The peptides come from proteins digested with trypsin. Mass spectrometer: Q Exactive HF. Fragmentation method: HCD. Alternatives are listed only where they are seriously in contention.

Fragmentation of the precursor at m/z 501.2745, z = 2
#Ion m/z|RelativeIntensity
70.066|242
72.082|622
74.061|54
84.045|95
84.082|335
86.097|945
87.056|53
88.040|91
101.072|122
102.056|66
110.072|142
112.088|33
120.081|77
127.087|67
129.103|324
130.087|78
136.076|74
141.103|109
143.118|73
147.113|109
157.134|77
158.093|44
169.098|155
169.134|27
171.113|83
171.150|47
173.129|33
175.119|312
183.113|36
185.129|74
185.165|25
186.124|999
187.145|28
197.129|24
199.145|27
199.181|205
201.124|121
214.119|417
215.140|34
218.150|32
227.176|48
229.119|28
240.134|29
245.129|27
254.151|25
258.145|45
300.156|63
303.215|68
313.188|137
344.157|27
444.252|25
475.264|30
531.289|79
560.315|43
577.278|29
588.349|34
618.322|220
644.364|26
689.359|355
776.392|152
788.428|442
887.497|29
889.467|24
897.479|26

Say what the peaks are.
175.119  y1+
531.289  y5+
618.322  y6+
689.359  y7+
788.428  y8+
887.497  y9+
444.252  y9++
214.119  b2+
313.188  b3+
158.093  y1-NH3+
344.157  y3-NH3+
87.056  a1+
186.124  a2+
143.118  int. VA-CO
157.134  int. LA-CO
171.113  int. VA
171.150  int. VV-CO
185.129  int. LA
199.145  int. VV
240.134  int. VAS-H2O
258.145  int. VAS
300.156  int. LAD
72.082  imm(V)
86.097  imm(L/I)
88.040  imm(D)
112.088  imm(R-NH3)

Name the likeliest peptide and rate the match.
#1 NVVASGLADR [0.99]

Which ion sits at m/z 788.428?
m/z 788.428 represents y8+, namely the last 8 residues (VASGLADR), charge 1+.